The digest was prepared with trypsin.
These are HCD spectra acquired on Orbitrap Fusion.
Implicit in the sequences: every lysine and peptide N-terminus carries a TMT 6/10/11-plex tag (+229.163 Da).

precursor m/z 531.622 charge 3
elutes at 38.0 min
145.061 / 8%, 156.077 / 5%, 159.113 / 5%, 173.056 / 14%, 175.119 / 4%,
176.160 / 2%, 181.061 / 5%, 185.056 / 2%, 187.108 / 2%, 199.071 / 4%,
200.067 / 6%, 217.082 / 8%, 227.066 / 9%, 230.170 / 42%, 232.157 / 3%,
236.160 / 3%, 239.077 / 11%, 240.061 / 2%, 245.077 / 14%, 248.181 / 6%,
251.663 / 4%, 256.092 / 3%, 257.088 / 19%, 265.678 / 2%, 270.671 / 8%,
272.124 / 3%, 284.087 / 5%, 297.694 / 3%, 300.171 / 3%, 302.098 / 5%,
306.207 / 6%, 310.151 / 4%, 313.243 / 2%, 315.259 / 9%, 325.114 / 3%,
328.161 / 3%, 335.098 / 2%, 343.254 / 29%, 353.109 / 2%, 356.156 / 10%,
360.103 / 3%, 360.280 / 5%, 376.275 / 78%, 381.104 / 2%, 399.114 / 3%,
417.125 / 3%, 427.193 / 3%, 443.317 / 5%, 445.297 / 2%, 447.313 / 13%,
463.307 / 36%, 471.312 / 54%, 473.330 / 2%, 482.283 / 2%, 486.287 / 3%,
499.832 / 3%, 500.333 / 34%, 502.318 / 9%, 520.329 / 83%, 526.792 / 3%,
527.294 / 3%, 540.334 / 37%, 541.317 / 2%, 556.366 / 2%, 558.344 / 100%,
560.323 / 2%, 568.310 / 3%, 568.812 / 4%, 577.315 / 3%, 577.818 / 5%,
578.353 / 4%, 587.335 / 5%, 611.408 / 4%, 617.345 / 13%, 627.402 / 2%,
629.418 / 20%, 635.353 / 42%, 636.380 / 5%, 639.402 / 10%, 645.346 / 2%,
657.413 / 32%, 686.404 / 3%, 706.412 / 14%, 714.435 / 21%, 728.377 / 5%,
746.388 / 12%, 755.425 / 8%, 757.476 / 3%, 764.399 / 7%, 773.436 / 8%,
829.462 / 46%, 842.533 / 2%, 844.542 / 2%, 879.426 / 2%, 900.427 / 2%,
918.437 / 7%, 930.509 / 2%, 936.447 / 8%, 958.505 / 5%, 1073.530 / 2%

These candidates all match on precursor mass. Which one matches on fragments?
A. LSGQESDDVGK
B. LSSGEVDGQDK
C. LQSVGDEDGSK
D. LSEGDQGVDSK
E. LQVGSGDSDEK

Option C.

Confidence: high, 99%
Peak assignments: 558.344 b3, 520.329 y3, 376.275 y1, 471.312 b2, 829.462 b6, 230.170 intact tag, 635.353 y4, 540.334 b3-H2O, 463.307 y2, 657.413 b4, 343.254 b1, 714.435 b5, 629.418 a4, 173.056 int. GD, 245.077 int. DE, 617.345 y4-H2O, 746.388 y5-H2O, 639.402 b4-H2O, 315.259 a1, 227.066 int. DE-H2O, 502.318 y3-H2O, 217.082 int. DE-CO, 145.061 int. GS, 936.447 y7, 764.399 y5, 918.437 y7-H2O, 443.317 a2, 958.505 b7, 284.087 int. GDE-H2O, 302.098 int. GDE, 159.113 int. SV-CO, 251.663 y3-H2O++, 417.125 int. GDED, 272.124 int. VGD, 232.157 y2++, 360.103 int. DED, 445.297 y2-H2O, 930.509 a7, 187.108 int. SV, 541.317 b3-NH3, 879.426 y6, 1073.530 b8